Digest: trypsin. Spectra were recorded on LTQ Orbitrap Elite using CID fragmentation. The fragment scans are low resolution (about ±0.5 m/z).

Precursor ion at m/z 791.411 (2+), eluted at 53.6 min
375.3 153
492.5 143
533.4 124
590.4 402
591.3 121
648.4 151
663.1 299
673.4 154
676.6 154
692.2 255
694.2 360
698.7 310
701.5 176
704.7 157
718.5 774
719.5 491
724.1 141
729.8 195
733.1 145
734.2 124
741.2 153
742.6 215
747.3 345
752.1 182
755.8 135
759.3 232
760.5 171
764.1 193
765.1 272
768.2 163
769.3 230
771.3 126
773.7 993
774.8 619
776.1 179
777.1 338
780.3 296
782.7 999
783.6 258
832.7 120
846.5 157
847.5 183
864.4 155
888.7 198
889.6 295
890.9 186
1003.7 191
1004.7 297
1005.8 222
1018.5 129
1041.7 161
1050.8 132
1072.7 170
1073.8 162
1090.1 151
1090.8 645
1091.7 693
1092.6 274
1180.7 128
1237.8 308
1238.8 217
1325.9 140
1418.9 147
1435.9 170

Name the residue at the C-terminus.
The residue is lysine (K).

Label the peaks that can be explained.
492.5 is b5 | 590.4 is y6 | 591.3 is y6 13C | 663.1 is y13^2 | 698.7 is y14^2 | 701.5 is y7-17 | 718.5 is y7 | 782.7 is precursor-18^2 | 846.5 is b9-18 | 864.4 is b9 | 888.7 is y9 | 1003.7 is y10 | 1072.7 is y11-18 | 1090.8 is y11 | 1237.8 is y12 | 1238.8 is y12 13C | 1418.9 is b15-17

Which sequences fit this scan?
{"VSASFSDGIQSGSLVK": "confident, 99%"}

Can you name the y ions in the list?
y6, y7, y9, y10, y11, y12, y13 and y14.

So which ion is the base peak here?
The m/z 782.7 peak is precursor-18^2, meaning the whole peptide after loss of water.